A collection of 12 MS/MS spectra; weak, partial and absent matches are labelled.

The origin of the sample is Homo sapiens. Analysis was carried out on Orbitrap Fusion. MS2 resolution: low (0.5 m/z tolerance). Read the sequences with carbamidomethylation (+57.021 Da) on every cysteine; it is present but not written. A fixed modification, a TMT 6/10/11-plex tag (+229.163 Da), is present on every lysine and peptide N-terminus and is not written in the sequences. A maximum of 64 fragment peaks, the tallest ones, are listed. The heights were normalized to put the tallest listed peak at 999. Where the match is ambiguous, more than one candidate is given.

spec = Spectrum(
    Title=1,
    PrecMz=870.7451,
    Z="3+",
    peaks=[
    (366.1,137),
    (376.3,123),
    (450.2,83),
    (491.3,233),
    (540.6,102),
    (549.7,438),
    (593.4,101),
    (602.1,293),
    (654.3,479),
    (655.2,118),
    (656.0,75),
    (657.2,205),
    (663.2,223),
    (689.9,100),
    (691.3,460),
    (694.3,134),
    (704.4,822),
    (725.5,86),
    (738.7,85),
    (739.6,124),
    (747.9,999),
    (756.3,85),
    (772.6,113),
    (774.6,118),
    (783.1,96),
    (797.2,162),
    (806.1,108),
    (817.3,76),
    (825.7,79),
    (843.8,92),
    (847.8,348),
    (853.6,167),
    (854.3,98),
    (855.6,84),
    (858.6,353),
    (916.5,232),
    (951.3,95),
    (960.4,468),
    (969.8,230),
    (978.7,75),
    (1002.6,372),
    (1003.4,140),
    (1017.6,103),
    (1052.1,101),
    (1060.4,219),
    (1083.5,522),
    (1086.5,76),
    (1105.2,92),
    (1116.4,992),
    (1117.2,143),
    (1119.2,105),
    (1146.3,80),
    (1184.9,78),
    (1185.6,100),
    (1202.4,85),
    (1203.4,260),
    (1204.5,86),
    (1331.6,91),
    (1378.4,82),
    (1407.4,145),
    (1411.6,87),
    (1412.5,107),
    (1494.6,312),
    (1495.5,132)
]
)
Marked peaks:
y1 +K 376.3
y2 +D 491.3
y3 +Y 654.3
y4 +E 783.1
y5 +A 854.3
y10 1407.4
y10 2+ 704.4
y11 +S 1494.6
y11 2+ 747.9
y12 2+ +V 797.2
y13 2+ +T 847.8
y16 2+ +PGA 960.4
b5 691.3
b8 +PGA 916.5
b9 +T 1017.6
b10 +V 1116.4
b11 +S 1203.4
b11 2+ 602.1
b13 2+ +PS 694.3
b18 2+ 978.7
b19 2+ +Y 1060.4
b10-H2O 2+ 549.7
b11-H2O 1185.6
b11-H2O 2+ 593.4
b15-H3PO4 2+ 772.6
a7 817.3
y6-H2O or y16-H2O 2+ 951.3
y3 iso1 655.2
b11 iso1 1204.5
y11 iso1 1495.5
What it could be:
1) LSSSSPGATVSPSSS[+79.9663]DAEYDK (moderate, 65%)
2) LSSSSPGATVSPSS[+79.9663]SDAEYDK (very low, 25%)
Localization is not certain.

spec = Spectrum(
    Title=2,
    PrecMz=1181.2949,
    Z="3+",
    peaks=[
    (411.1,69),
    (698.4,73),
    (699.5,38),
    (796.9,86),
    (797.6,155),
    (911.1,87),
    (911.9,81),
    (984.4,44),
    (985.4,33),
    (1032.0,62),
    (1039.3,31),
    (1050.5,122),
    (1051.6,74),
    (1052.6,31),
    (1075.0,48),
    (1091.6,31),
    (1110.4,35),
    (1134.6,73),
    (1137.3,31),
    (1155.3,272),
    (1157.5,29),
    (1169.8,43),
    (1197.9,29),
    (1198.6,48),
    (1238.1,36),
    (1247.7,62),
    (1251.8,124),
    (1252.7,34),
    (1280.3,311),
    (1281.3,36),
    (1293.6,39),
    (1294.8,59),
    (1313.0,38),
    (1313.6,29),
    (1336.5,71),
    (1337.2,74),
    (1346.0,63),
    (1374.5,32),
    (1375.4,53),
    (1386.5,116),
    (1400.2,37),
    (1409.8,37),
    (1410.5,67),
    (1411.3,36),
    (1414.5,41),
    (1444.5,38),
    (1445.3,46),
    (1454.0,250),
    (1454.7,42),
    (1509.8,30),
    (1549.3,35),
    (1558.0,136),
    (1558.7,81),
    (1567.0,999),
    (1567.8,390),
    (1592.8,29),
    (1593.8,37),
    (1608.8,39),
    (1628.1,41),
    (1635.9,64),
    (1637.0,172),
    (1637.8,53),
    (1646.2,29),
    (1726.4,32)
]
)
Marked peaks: nothing assigned
What it could be: no confident match

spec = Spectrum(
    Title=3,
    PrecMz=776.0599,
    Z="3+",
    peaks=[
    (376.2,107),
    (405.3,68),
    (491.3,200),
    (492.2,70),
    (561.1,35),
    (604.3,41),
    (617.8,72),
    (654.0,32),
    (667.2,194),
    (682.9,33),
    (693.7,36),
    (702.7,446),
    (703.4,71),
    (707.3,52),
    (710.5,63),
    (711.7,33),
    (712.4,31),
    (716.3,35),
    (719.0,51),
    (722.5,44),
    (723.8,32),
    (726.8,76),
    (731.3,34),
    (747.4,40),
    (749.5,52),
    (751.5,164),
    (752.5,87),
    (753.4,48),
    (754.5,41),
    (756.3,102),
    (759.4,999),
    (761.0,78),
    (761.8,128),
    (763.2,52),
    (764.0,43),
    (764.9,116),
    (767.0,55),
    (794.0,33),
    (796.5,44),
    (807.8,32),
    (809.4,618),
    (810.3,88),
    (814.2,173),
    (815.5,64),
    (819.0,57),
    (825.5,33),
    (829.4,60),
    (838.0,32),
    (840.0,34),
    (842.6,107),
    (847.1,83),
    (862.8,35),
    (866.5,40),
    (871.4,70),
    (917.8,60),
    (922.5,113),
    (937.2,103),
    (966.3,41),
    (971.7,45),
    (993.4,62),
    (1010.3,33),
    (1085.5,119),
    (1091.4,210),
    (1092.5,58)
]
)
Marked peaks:
y7 712.4
y8 +P 809.4
y9 +L 922.5
y10 +A 993.4
y16 2+ 819.0
b9 2+ 667.2
b10 2+ +A 702.7
b11 2+ +L 759.4
b10-H3PO4 2+ 654.0
b11-H3PO4 2+ 710.5
b15-H3PO4 2+ 871.4
y8 iso1 810.3
What it could be:
1) RHS[+79.9663]CAEALVALPPGASPQR (very high, 99%)
Molecular formula: C93[13C]4H162N30[15N]O31PS; Calculated mass: 2325.1616 Da; Precursor mass error: -1.6 ppm

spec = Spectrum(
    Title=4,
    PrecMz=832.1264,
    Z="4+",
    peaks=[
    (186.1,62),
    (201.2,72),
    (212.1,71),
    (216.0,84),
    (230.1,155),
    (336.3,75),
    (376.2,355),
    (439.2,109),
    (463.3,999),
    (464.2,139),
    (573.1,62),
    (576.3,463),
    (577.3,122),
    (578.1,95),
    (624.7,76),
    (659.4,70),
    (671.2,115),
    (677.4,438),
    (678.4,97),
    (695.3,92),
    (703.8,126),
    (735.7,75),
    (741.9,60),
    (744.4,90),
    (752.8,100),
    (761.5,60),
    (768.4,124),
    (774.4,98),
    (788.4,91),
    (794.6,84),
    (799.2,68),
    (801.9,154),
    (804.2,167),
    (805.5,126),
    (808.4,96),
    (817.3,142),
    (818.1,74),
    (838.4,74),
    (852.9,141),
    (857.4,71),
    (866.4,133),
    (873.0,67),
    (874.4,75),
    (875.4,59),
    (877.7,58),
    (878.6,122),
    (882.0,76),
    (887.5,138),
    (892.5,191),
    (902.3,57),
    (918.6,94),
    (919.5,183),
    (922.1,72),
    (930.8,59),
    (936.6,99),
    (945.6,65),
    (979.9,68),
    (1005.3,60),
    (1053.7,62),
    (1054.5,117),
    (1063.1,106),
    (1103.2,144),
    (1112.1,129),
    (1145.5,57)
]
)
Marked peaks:
y1 +K 376.2
y2 +S 463.3
y3 +I 576.3
y4 +T 677.4
y5 +Q 805.5
y6 +S 892.5
b4 2+ 336.3
b5 +S[+79.9663] 838.4
b10 2+ 744.4
b11 2+ +D 801.9
b12 2+ +E 866.4
b13 2+ +A 902.3
b18 3+ 774.4
y4-H2O 659.4
y5-NH3 788.4
y6-H2O 874.4
b6-H3PO4 2+ 439.2
b10-H3PO4 2+ 695.3
b11-H3PO4 2+ 752.8
b12-H3PO4 2+ 817.3
b12-H2O 2+ 857.4
b13-H3PO4 2+ 852.9
b15-H2O 2+ 979.9
b17-H3PO4 2+ 1054.5
b18-H3PO4 2+ 1112.1
y2 iso1 464.2
y3 iso1 577.3
y4 iso1 678.4
What it could be:
1) GLRDS[+79.9663]HS[+79.9663]SEEDEASSQTDLSQTISK (low, 50%)
2) GLRDS[+79.9663]HSS[+79.9663]EEDEASSQTDLSQTISK (low, 40%)
3) GLRDSHS[+79.9663]S[+79.9663]EEDEASSQTDLSQTISK (very low, 5%)
Localization is not certain.

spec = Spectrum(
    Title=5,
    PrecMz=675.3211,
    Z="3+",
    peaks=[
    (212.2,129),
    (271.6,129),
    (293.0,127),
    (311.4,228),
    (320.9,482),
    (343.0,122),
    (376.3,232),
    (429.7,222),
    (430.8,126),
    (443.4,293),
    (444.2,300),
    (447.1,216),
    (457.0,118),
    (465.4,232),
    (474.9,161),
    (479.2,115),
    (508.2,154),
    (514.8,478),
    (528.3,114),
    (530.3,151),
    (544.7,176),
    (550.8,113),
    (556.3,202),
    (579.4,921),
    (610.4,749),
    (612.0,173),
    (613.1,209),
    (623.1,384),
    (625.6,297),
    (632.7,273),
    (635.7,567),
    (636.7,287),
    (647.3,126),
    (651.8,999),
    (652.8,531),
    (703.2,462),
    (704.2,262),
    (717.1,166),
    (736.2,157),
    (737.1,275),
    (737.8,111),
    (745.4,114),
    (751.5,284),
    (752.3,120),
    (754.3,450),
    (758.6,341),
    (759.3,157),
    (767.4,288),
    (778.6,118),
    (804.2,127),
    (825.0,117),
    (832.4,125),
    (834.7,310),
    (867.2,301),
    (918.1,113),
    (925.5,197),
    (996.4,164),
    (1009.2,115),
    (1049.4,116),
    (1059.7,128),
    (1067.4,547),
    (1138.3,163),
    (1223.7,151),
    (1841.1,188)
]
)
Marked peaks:
y4 508.2
y5 +D 623.1
y6 +M 754.3
y7 +I 867.2
y8 +E 996.4
y9 +A 1067.4
y10 +A 1138.3
b5 2+ 444.2
b6 2+ +A 479.2
b7 2+ +A 514.8
b8 2+ +E 579.4
b9 2+ +I 635.7
b11 2+ +MD 758.6
b14 2+ +AFD 925.5
y6-H2O 736.2
y9-H2O 1049.4
y13-H2O 2+ 767.4
b3-H3PO4 2+ 271.6
b8-H3PO4 2+ 530.3
b12-H3PO4 2+ 745.4
b3 2+ or b4-H3PO4 2+ 320.9
What it could be:
1) RSS[+79.9663]VFAAEIMDAFDR (moderate, 65%)
2) RS[+79.9663]SVFAAEIMDAFDR (very low, 30%)
Localization is not certain.

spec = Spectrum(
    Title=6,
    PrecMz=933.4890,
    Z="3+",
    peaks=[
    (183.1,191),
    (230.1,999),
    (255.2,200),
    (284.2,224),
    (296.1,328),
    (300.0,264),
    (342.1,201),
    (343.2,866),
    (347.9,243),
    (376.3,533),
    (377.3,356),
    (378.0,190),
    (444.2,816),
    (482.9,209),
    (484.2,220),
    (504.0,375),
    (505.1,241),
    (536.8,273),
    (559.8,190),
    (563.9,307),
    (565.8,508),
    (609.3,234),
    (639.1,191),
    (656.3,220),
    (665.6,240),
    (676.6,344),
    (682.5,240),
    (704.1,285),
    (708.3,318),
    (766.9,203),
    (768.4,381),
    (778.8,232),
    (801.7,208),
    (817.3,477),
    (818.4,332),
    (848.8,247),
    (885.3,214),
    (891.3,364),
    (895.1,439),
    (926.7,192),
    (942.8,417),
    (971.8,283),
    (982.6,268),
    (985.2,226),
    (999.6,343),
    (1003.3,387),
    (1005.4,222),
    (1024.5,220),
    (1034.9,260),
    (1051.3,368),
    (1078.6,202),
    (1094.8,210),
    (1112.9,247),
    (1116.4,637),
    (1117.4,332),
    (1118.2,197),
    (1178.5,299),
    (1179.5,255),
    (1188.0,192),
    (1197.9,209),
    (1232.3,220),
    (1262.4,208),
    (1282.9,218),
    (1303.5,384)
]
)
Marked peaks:
y1 +K 376.3
y2 +Q 504.0
y4 +AE 704.1
y5 +L 817.3
y7 +AD 1003.3
y8 +L 1116.4
y18 2+ 1178.5
b1 +L 343.2
b2 +T 444.2
b8-H3PO4 1051.3
b15-H3PO4 2+ 942.8
y8 iso1 1117.4
What it could be:
1) LTPPESQS[+79.9663]PLHWLADLAEQK (moderate, 65%)
2) LTPPES[+79.9663]QSPLHWLADLAEQK (very low, 30%)
Localization is not certain.

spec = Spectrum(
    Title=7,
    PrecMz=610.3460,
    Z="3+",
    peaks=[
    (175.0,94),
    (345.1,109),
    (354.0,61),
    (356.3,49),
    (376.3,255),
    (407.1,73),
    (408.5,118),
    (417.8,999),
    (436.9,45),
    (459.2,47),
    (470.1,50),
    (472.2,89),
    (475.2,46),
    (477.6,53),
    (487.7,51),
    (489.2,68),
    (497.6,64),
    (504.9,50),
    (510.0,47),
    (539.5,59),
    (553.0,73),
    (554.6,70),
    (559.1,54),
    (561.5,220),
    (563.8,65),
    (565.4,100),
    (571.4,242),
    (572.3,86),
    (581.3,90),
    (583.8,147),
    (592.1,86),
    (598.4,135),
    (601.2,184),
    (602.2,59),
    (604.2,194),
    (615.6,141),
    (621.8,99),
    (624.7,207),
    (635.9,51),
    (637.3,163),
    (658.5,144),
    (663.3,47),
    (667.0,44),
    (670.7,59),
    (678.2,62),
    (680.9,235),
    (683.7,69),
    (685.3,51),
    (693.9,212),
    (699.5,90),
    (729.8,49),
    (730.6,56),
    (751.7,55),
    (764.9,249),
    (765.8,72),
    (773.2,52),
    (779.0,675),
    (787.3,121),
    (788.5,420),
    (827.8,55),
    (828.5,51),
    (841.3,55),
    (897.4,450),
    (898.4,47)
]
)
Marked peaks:
y1 +R 175.0
y5 581.3
y7 2+ +PR 417.8
b1 +D 345.1
b3 +LL 571.4
b6 +SLG 828.5
b9 2+ +S[+79.9663]PR 624.7
y12-H3PO4 2+ 637.3
y13-H3PO4 2+ 693.9
b7-H3PO4 897.4
b11-H3PO4 2+ 680.9
b3 iso1 572.3
b7-H3PO4 iso1 898.4
What it could be:
1) DLLSLGS[+79.9663]PRPLPVR (very high, 98%)
Molecular formula: C76[13C]4H139N21[15N]O24P; Calculated mass: 1828.0175 Da; Precursor mass error: -0.7 ppm

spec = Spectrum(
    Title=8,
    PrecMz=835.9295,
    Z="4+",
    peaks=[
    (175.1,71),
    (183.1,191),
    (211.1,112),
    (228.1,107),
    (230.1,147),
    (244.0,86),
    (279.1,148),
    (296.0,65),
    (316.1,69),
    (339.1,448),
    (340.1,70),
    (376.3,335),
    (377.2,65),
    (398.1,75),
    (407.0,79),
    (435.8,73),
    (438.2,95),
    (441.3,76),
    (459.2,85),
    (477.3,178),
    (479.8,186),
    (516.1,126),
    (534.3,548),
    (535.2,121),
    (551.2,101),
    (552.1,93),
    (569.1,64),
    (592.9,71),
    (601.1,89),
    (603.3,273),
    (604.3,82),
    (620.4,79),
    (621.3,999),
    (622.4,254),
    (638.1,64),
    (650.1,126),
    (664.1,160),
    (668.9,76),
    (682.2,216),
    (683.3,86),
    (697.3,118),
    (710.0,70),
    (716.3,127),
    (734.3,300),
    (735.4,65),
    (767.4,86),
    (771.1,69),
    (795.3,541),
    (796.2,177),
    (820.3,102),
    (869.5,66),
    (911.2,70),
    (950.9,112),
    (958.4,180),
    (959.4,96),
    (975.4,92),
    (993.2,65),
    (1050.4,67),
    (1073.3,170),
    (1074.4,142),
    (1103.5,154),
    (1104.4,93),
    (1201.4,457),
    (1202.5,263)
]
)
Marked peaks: nothing assigned
What it could be: unidentified

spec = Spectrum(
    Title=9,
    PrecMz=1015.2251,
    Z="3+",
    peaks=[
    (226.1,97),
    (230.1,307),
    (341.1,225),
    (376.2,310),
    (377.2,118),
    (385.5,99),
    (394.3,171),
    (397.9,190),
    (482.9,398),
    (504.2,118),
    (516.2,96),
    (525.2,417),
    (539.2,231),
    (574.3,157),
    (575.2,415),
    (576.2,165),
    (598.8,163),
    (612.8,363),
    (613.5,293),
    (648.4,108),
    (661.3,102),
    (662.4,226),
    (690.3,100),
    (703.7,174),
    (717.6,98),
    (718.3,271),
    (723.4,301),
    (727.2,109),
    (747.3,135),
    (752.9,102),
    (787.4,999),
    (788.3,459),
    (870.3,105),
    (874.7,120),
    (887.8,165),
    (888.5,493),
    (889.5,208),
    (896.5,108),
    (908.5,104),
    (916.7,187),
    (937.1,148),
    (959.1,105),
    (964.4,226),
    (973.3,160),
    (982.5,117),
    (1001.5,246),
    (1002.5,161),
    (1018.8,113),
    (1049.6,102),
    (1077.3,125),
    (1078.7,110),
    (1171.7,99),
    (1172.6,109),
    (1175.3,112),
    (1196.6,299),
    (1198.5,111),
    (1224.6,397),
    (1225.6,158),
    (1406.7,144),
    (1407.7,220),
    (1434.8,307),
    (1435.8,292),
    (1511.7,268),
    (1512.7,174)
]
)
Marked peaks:
y1 +K 376.2
y2 +Q 504.2
y3 +A 575.2
y4 +D 690.3
y5 +P 787.4
y5 2+ 394.3
y6 +T 888.5
y7 +L 1001.5
y9 +GL 1171.7
y13 1511.7
b15 2+ 937.1
b18 2+ +GLL 1078.7
y13-H2O 2+ 747.3
b5-H3PO4 2+ 397.9
b7-H3PO4 964.4
b7-H3PO4 2+ 482.9
b8-H3PO4 2+ 539.2
b9-H3PO4 1224.6
b9-H3PO4 2+ 612.8
b10-H3PO4 2+ 661.3
b11-H3PO4 1434.8
b16-H3PO4 2+ 916.7
b17-H3PO4 2+ 973.3
y6-H2O or b14-H2O 2+ 870.3
y3 iso1 576.2
y5 iso1 788.3
y6 iso1 889.5
y7 iso1 1002.5
b9-H3PO4 iso1 1225.6
b11-H3PO4 iso1 1435.8
y13 iso1 1512.7
What it could be:
1) ERPIS[+79.9663]LGIFPLPAGDGLLTPDAQK (very high, 99%)
Molecular formula: C130[13C]8H226N31[15N]2O41P; Calculated mass: 3042.6561 Da; Precursor mass error: -0.9 ppm

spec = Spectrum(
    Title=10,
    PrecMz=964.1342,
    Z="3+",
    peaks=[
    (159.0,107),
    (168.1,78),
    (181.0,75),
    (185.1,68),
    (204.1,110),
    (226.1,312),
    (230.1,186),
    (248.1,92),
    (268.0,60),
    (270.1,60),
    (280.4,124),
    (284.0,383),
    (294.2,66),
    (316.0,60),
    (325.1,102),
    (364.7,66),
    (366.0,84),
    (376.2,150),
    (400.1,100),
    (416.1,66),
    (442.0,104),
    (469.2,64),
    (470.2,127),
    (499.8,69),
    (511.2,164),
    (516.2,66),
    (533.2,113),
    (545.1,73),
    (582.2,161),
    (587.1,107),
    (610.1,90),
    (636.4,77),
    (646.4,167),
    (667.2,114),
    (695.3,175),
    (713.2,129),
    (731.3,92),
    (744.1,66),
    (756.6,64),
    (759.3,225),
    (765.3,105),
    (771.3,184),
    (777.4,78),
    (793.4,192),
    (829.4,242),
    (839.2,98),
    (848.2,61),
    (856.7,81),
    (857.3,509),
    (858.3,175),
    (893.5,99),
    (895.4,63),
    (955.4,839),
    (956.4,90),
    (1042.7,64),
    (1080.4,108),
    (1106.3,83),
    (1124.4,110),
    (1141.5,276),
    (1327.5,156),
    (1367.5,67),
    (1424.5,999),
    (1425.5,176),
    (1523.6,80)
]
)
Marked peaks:
y4 416.1
y5 +E 545.1
y7 +PE 771.3
y8 +S 858.3
y9 +P 955.4
y10 +W 1141.5
y12 +GE 1327.5
y13 +P 1424.5
y13 2+ 713.2
y14 +V 1523.6
b3 2+ +SM[+15.9949]S[+79.9663] 316.0
b4 +L 744.1
b5 +I 857.3
b10 1367.5
b3-H3PO4 533.2
b5-H3PO4 759.3
b5-H2O 839.2
a5 829.4
imm W 159.0
y9 iso1 956.4
y13 iso1 1425.5
What it could be:
1) SM[+15.9949]S[+79.9663]LIPTSPQVPGEWPSPEELGAR (moderate, 70%)
2) S[+79.9663]M[+15.9949]SLIPTSPQVPGEWPSPEELGAR (very low, 30%)
Localization is not certain.

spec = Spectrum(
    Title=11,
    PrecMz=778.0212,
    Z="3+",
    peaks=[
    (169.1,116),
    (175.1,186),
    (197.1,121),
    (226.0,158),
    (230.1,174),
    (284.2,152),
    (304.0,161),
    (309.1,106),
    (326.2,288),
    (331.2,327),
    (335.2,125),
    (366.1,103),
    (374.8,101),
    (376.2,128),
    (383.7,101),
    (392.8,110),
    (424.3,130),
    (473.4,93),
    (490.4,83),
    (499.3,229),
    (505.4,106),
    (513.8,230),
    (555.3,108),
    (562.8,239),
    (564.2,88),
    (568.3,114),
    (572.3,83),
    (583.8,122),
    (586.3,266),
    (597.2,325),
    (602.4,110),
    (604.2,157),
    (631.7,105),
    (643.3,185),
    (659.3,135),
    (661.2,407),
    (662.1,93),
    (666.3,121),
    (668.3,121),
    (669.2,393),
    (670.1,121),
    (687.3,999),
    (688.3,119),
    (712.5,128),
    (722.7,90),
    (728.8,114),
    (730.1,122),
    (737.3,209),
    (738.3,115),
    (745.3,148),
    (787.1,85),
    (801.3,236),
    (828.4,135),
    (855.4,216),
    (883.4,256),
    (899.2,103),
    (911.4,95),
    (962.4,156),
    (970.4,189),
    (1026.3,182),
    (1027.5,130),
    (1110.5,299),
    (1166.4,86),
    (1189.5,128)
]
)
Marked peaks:
y1 +R 175.1
y2 +E 304.0
y4 +M[+15.9949]I 564.2
y5 +P 661.2
y6 +S[+79.9663] 828.4
y7 +A 899.2
y9 2+ +PQ 562.8
b1 +T 331.2
b3 +PA 499.3
b4 +S 586.3
b5 +T 687.3
b7 +PV 883.4
b8 +S 970.4
y7-H3PO4 801.3
b4-H2O 568.3
b5-H2O 669.2
b10-H3PO4 1110.5
b12-H3PO4 2+ 668.3
b11-H3PO4 2+ or y10-H3PO4 2+ 604.2
parent-H3PO4 3+ 745.3
y5 iso1 662.1
b5-H2O iso1 670.1
b5 iso1 688.3
What it could be:
1) TPASTPVSGT[+79.9663]PQAS[+79.9663]PM[+15.9949]IER (low, 60%)
2) TPASTPVS[+79.9663]GTPQAS[+79.9663]PM[+15.9949]IER (very low, 35%)
Localization is not certain.

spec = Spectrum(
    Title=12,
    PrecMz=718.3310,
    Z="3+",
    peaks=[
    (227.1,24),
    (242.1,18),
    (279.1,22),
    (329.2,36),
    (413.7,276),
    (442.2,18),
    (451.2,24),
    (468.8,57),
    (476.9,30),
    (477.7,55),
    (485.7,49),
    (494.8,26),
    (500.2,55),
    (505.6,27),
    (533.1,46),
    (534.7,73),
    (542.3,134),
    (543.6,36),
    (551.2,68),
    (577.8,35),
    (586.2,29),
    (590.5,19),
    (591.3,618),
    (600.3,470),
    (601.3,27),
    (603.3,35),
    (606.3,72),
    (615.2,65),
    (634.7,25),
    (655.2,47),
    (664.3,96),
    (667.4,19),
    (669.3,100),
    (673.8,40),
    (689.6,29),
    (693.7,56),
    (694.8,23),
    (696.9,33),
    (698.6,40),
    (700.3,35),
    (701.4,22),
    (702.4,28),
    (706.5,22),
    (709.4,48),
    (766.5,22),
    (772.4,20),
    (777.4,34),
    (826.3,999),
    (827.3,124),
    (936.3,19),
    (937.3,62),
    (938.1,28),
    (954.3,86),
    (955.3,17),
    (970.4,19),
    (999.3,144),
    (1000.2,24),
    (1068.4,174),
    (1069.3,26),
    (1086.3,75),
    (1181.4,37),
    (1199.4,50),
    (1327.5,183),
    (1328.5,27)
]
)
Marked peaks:
y2 +PY 279.1
y7 826.3
y7 2+ 413.7
y8 +Q 954.3
y8 2+ 477.7
y10 2+ +SL 577.8
b6 999.3
b7 +S 1086.3
b8 +L 1199.4
b9 +Q 1327.5
b9 2+ 664.3
b4-H3PO4 586.2
b5-H3PO4 772.4
b7-H2O 1068.4
b8-H2O 1181.4
b8-H3PO4 2+ 551.2
b8-H2O 2+ 591.3
b9-H3PO4 2+ 615.2
b9-H2O 2+ 655.2
y5 or b8 2+ 600.3
y7 iso1 827.3
y8 iso1 955.3
b6 iso1 1000.2
b7-H2O iso1 1069.3
b9 iso1 1328.5
What it could be:
1) LSSS[+79.9663]WESLQPEPSHPY (low, 40%)
2) LSS[+79.9663]SWESLQPEPSHPY (very low, 30%)
3) LS[+79.9663]SSWESLQPEPSHPY (very low, 25%)
Localization is not certain.